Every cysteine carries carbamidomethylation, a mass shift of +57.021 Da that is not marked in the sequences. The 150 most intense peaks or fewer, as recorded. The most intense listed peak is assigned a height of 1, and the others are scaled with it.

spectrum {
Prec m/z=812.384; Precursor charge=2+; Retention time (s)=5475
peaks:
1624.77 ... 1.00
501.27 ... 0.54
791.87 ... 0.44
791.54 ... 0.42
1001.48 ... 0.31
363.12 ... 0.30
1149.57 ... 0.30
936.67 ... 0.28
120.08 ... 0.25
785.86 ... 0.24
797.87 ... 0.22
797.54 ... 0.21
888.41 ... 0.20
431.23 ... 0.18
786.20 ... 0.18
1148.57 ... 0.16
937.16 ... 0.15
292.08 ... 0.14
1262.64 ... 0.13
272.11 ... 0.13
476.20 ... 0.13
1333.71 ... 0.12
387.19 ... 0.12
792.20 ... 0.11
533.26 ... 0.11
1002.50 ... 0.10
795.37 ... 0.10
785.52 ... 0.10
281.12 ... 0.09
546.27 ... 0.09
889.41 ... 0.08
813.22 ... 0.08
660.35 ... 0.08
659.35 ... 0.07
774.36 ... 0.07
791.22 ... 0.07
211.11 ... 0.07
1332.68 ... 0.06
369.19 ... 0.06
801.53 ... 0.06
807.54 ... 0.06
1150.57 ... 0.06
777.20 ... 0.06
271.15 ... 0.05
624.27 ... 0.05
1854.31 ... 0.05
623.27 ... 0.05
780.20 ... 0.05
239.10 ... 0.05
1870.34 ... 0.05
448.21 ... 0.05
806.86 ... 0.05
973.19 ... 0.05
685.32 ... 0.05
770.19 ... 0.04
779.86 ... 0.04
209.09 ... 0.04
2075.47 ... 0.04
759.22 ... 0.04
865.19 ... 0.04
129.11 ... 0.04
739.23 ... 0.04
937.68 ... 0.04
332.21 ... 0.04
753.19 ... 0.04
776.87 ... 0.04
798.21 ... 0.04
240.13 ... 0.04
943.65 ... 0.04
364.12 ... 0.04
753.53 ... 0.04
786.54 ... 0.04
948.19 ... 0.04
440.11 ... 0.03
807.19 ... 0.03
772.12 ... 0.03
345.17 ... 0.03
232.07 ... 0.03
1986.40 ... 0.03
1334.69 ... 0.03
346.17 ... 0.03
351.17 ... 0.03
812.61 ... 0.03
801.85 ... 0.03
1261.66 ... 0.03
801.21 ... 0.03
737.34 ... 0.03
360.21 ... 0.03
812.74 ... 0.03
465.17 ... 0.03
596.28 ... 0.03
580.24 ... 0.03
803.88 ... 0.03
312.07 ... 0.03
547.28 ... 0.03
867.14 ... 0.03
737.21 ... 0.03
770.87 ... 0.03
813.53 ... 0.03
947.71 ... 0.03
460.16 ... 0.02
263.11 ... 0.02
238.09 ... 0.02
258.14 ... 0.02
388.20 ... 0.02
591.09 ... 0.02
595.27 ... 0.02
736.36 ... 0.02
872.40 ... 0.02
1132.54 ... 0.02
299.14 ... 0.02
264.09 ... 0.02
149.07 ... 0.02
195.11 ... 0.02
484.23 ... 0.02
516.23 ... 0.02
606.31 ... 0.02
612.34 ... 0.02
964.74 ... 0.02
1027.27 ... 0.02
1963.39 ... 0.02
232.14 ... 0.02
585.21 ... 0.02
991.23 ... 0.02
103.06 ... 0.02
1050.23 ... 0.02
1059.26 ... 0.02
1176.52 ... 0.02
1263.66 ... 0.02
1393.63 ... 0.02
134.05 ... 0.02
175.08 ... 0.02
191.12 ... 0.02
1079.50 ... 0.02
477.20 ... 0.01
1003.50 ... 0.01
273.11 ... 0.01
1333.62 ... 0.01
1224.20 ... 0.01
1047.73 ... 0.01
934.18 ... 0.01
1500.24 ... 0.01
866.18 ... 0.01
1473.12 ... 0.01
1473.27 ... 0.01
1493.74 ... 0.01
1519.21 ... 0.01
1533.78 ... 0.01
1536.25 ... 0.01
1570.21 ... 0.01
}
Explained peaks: 232.14 [y2], 360.21 [y4], 431.23 [y5], 546.27 [y6], 659.35 [y7], 774.36 [y8], 888.41 [y9], 1001.48 [y10], 1148.57 [y11], 1261.66 [y12], 1332.68 [y13], 292.08 [b2], 363.12 [b3], 476.20 [b4], 623.27 [b5], 736.36 [b6], 1176.52 [b10-17], 803.88 [precursor-17^2+], 120.08 [immonium F], 364.12 [b3 13C], 477.20 [b4 13C], 547.28 [y6 13C], 889.41 [y9 13C]
Shortlist: {"MCALFINDLDAGAGR": "confident"}
Mods: only the fixed ones
Elemental formula: C68H110N20O22S2
Monoisotopic mass: 1622.7545 Da
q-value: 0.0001
Neutral mass: 1622.753 Da
Residues the ladder does not order: M1-C2, G12-A13, G14-R15

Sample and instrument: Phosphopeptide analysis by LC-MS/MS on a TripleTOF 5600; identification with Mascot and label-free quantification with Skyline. Sample details: organism: Physcomitrella patens. Proteolysis was carried out with trypsin. Data were collected on TripleTOF 5600.